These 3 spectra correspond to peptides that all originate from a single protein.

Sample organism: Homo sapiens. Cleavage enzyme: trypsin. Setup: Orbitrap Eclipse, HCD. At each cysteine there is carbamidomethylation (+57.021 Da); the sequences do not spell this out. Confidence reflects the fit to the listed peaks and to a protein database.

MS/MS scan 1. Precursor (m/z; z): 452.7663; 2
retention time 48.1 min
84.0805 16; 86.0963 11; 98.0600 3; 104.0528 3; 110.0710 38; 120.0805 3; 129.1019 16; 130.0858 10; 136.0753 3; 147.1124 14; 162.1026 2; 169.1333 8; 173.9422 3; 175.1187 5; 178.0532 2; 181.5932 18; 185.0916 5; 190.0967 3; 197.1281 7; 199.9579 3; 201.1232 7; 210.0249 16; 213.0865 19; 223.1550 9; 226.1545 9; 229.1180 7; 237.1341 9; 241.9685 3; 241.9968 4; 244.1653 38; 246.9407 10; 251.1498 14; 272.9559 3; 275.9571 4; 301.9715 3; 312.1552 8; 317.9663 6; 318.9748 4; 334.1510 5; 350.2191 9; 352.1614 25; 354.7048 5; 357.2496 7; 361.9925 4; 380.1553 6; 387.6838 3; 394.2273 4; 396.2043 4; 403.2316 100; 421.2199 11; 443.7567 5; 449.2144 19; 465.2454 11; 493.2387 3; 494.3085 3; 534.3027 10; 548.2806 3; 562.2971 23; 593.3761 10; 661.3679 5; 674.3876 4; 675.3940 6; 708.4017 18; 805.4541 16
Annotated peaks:
147.11 y1 +K
244.17 y2 +P
357.25 y3 +L
494.31 y4 +H
593.38 y5 +V
708.40 y6 +D
354.70 y6++
805.45 y7 +P
403.23 y7++
197.13 b2 +VP
312.16 b3 +D
548.28 b5 +VH
661.37 b6 +L
129.10 y1-H2O
130.09 y1-NH3
226.15 y2-H2O
394.23 y7-H2O++
169.13 a2
443.76 parent-H2O++
185.09 int PD-CO
213.09 int PD
223.16 int HL-CO
237.13 int VH
251.15 int HL
350.22 int VHL
352.16 int DVH
449.21 int PDVH
465.25 int DVHL
562.30 int PDVHL
84.08 imm. K-NH3
86.10 imm. L/I
110.07 imm. H
Interpretation: VPDVHLPK
Conf.: 99%

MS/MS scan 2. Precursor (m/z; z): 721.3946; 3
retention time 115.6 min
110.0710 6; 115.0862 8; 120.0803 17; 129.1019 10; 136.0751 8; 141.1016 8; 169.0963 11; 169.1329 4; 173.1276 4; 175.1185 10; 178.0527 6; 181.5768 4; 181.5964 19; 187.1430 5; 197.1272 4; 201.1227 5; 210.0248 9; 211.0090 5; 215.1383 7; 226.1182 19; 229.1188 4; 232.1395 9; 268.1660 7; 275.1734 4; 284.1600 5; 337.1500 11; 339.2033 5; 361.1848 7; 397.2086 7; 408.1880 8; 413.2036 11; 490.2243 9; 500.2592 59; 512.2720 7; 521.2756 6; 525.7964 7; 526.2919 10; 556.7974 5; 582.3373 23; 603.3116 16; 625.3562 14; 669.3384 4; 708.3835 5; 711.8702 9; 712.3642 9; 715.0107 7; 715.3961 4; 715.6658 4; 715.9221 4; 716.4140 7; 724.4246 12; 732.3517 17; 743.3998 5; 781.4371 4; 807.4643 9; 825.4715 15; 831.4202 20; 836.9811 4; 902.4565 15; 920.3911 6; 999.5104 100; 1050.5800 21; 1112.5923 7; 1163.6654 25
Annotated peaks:
175.12 y1 +R
232.14 y2 +G
361.18 y3 +E
490.22 y4 +E
603.31 y5 +I
732.35 y6 +E
831.42 y7 +V
902.46 y8 +A
999.51 y9 +P
500.26 y9++
1112.59 y10 +L
556.80 y10++
197.13 b2 +VP
284.16 b3 +S
512.27 b5 +VE
625.36 b6 +I
724.42 b7 +V
825.47 b8 +T
1050.58 b10 +PQ
1163.67 b11 +L
807.46 b8-H2O
169.13 a2
715.40 parent-H2O+++
141.10 int PA-CO
169.10 int PA
173.13 int VT-CO
201.12 int VT
226.12 int PQ
229.12 int VE
268.17 int PAV
339.20 int PQL
397.21 int PAVE
413.20 int PSVE
Interpretation: VPSVEIVTPQLPAVEIEEGR
Conf.: 98%

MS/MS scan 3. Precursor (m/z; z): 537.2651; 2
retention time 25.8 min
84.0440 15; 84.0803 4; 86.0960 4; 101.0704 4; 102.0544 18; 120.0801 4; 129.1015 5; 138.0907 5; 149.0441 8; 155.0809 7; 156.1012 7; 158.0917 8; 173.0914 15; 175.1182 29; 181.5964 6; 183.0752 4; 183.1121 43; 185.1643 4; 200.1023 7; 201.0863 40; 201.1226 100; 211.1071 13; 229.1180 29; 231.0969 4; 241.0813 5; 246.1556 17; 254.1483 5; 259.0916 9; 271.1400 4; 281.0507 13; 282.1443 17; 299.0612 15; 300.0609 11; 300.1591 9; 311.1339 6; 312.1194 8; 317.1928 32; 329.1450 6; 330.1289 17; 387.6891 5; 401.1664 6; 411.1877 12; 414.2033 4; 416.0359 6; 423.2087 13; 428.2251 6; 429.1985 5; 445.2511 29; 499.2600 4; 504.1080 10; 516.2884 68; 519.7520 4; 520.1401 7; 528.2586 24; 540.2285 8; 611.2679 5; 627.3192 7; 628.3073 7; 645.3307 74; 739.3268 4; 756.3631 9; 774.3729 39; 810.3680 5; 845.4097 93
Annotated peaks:
175.12 y1 +R
246.16 y2 +A
317.19 y3 +A
445.25 y4 +Q
516.29 y5 +A
645.33 y6 +E
774.37 y7 +E
387.69 y7++
845.41 y8 +A
423.21 y8++
229.12 b2 +EV
429.20 b4 +AE
158.09 y1-NH3
428.23 y4-NH3
499.26 y5-NH3
627.32 y6-H2O
628.31 y6-NH3
756.36 y7-H2O
414.20 y8-H2O++
211.11 b2-H2O
282.14 b3-H2O
411.19 b4-H2O
540.23 b5-H2O
611.27 b6-H2O
739.33 b7-H2O
810.37 b8-H2O
102.05 a1
201.12 a2
528.26 parent-H2O++
173.09 int AE-CO
183.08 int AE-H2O
200.10 int AQ
201.09 int AE
231.10 int EE-CO
241.08 int EE-H2O
259.09 int EE
271.14 int AQA
311.13 int EAQ-H2O
312.12 int AEE-H2O
329.15 int EAQ
330.13 int AEE
401.17 int AEEA
84.04 imm. E-H2O
101.07 imm. Q
Interpretation: EVAEEAQAAR
Conf.: 99%

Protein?
Periaxin (PRX, Q9BXM0).

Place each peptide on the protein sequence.
EVAEEAQAAR (197-206), VPDVHLPK (763-770), VPSVEIVTPQLPAVEIEEGR (898-917).

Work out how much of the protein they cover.
Together they cover 38 out of 1461 residues (3%).